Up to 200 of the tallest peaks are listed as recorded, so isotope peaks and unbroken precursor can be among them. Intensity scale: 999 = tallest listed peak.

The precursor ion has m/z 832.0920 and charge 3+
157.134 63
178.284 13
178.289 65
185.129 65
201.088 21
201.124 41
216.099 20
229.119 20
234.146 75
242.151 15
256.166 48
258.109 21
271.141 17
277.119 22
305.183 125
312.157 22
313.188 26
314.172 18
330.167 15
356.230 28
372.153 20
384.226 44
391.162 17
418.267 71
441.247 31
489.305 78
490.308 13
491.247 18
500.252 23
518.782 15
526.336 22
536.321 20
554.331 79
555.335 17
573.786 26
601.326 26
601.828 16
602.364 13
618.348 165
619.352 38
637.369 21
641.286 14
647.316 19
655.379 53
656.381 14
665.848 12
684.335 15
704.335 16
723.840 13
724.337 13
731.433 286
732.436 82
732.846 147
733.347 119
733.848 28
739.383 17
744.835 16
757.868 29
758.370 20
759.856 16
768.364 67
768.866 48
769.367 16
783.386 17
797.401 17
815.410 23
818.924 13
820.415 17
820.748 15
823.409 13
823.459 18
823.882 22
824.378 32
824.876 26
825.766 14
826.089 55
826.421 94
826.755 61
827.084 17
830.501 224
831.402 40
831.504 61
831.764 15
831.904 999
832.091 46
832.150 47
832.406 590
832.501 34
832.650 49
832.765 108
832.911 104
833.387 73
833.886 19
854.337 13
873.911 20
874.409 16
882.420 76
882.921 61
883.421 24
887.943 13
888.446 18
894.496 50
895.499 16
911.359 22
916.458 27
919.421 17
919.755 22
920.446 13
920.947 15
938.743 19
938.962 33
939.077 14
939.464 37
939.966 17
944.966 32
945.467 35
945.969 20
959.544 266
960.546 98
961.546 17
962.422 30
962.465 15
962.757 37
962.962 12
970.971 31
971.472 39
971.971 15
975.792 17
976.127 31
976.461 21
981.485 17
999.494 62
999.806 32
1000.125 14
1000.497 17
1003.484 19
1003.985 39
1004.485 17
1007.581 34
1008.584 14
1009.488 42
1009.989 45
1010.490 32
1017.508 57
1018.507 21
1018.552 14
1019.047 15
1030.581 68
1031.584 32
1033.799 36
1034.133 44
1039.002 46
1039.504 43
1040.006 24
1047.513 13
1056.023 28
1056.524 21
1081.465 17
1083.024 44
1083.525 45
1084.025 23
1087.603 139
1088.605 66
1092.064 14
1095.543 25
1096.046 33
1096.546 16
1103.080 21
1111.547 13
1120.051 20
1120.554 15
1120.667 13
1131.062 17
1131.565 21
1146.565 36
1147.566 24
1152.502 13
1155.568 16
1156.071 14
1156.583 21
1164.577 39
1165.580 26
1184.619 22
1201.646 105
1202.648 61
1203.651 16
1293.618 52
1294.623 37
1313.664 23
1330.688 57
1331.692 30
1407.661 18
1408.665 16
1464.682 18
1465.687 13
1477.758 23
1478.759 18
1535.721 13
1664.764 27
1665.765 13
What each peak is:
234.146 y_2
305.183 y_3
418.267 y_4
489.305 y_5
618.348 y_6
731.433 y_7
959.544 y_9
1030.581 y_10
1087.603 y_11
1201.646 y_12
601.326 y_12++
1330.688 y_13
665.848 y_13++
1477.758 y_14
739.383 y_14++
920.446 y_17++
970.971 y_18++
1056.023 y_20++
1120.051 y_22++
1155.568 y_23++
185.129 b_2
256.166 b_3
313.188 b_4
384.226 b_5
441.247 b_6
554.331 b_7
655.379 b_8
815.410 b_9
916.458 b_10
1017.508 b_11
1164.577 b_12
1293.618 b_13
1407.661 b_14
1464.682 b_15
1535.721 b_16
1664.764 b_17
201.124 y_4-NH3++
1184.619 y_12-NH3
1313.664 y_13-NH3
962.465 y_18-NH3++
1047.513 y_20-NH3++
1083.024 y_21-NH3++
1111.547 y_22-NH3++
536.321 b_7-H2O
637.369 b_8-H2O
797.401 b_9-H2O
999.494 b_11-H2O
1146.565 b_12-H2O
157.134 a_2
356.230 a_5
526.336 a_7
826.089 precursor-H2O+++
826.421 precursor-NH3+++
832.091 precursor+++
201.088 int(AE)
229.119 int(EV)
242.151 int(LAG)
258.109 int(GAE)
277.119 int(FE)
314.172 int(LEA)
372.153 int(ENGA)
391.162 int(FEN)
490.308 y_5 M+1
555.335 b_7 M+1
601.828 y_12++ M+1
619.352 y_6 M+1
656.381 b_8 M+1
732.436 y_7 M+1
826.755 precursor-NH3+++ M+1
827.084 precursor-NH3+++ M+2
920.947 y_17++ M+1
960.546 y_9 M+1
961.546 y_9 M+2
962.962 y_18-NH3++ M+1
971.472 y_18++ M+1
971.971 y_18++ M+2
1000.497 b_11-H2O M+1
1018.507 b_11 M+1
1031.584 y_10 M+1
1056.524 y_20++ M+1
1083.525 y_21-NH3++ M+1
1084.025 y_21-NH3++ M+2
1088.605 y_11 M+1
1120.554 y_22++ M+1
1147.566 b_12-H2O M+1
1156.071 y_23++ M+1
1165.580 b_12 M+1
1202.648 y_12 M+1
1203.651 y_12 M+2
1294.623 b_13 M+1
1331.692 y_13 M+1
1408.665 b_14 M+1
1465.687 b_15 M+1
1478.759 y_14 M+1
1665.765 b_17 M+1
Candidate peptides:
1) ALAGAGLTC[+57.0215]TTFENGAEVLEALASK: 0.99
Calculated mass: 2493.2421 Da; Precursor mass error: +4.8 ppm; Intensity explained: 45%; Bond coverage: 22 of 24; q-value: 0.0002; Taxon: Escherichia coli; Stretches of unproven order: A1-L2, S24-K25

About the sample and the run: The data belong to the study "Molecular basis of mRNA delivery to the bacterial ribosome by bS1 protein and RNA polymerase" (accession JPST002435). Sample: Escherichia coli. Digestion: trypsin. MS/MS on Orbitrap Fusion Lumos, fragmentation by HCD.